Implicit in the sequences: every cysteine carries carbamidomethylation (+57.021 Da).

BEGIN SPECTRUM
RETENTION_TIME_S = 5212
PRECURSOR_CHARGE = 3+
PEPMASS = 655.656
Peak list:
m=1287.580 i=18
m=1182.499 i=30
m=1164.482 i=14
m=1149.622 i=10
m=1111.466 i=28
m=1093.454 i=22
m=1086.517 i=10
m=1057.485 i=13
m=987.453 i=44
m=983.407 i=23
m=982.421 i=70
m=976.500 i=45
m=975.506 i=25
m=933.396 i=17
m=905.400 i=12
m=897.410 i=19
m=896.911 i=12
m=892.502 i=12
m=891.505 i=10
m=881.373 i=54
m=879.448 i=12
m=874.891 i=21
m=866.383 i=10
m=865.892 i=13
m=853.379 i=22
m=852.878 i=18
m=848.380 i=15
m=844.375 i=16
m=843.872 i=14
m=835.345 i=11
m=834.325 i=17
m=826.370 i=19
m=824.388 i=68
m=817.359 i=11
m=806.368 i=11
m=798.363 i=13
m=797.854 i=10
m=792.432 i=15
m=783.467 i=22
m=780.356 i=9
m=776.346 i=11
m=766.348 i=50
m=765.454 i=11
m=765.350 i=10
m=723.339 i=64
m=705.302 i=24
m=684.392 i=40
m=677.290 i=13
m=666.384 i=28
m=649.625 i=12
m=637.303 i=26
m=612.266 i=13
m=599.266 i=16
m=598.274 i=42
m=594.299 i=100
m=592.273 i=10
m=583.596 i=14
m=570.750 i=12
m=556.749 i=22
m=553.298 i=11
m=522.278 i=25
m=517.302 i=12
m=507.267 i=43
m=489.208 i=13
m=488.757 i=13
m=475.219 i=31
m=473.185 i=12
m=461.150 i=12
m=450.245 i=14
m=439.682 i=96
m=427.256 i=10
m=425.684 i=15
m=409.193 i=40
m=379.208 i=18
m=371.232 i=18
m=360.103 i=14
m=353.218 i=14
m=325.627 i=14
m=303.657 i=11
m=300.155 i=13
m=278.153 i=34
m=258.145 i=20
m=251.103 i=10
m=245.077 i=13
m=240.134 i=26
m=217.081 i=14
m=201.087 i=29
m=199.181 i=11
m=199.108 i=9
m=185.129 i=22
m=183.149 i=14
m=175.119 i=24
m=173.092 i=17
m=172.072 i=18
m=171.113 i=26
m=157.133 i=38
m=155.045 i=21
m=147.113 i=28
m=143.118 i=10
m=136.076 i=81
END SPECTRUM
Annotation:
147.11 → y1 +K
278.15 → y2 +M
409.19 → y3 +M
522.28 → y4 +L
637.30 → y5 +D
766.35 → y6 +E
881.37 → y7 +D
982.42 → y8 +T
1111.47 → y9 +E
1182.50 → y10 +A
258.15 → b2 +EK
371.23 → b3 +L
684.39 → b6 +IEA
783.47 → b7 +V
1093.45 → y9-18
1164.48 → y10-18
240.13 → b2-18
353.22 → b3-18
666.38 → b6-18
765.45 → b7-18
300.16 → internal-EAV
360.10 → internal-DED
427.26 → internal-LIEA
461.15 → internal-TDED
473.19 → internal-DEDL
Ranking:
- EKLIEAVAETDEDLMMK - 0.99
Mods: none
Chemical formula: C83H141N19O31S2
Calculated monoisotopic mass: 1963.9482 Da
Cleavages seen: 13 of 16
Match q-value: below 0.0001
Species: Streptococcus mutans
Neutral mass: 1963.946 Da
Order taken from the database: E1-K2, I4-A6

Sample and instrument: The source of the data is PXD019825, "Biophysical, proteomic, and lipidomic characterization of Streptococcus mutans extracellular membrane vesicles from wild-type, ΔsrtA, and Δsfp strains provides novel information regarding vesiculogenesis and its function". This sample is of Streptococcus mutans serotype C origin. The sample: material: cytoplasmic membrane; medium: Terleckyj defined medium; genotype: wild type. Peptides were produced with trypsin as the protease. Acquired on Q Exactive HF.